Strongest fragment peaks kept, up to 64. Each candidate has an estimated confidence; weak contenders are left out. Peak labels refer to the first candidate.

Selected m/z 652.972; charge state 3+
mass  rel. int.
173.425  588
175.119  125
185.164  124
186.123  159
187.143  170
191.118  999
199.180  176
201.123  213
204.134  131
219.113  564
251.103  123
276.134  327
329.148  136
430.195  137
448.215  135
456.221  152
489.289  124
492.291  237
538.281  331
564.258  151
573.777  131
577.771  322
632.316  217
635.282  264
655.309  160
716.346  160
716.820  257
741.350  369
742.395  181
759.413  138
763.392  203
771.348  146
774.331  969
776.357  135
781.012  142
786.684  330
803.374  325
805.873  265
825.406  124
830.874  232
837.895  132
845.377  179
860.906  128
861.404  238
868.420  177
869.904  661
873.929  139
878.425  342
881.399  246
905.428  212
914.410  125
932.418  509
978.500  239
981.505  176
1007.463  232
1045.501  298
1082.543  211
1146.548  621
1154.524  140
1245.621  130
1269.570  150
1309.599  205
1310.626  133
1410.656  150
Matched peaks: 204.134 [y(2)], 456.221 [y(4)], 716.346 [y(6)], 803.374 [y(7)], 932.418 [y(8)], 1045.501 [y(9)], 1146.548 [y(10)], 573.777 [y(10)(2+)], 1309.599 [y(11)], 655.309 [y(11)(2+)], 1410.656 [y(12)], 741.350 [y(13)(2+)], 805.873 [y(14)(2+)], 869.904 [y(16)(2+)], 905.428 [y(17)(2+)], 219.113 [b(2)], 276.134 [b(3)], 186.123 [y(2)-H2O], 868.420 [y(8)-CH4SO], 914.410 [y(8)-H2O], 981.505 [y(9)-CH4SO], 1082.543 [y(10)-CH4SO], 860.906 [y(16)-H2O(2+)], 191.118 [a(2)], 201.123 [int. SL], 329.148 [int. AGAE], 861.404 [y(16)-H2O(2+) iso1]
Peptide call: FAGAEATYTIESLM(ox)HDGK
Match probability: 99%
PTMs: oxidation on M14
Calculated mass: 1955.8935 Da
Explained intensity: 49%
Bond coverage: 14 of 17
Residues whose order the peaks leave open: L13-M14, H15-D16, G17-K18

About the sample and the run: Sample conditions: material: cell lysate; treatment: vehicle (DMSO); time: 4 h. Peptides were generated by digestion with trypsin. Instrument used: Orbitrap Fusion.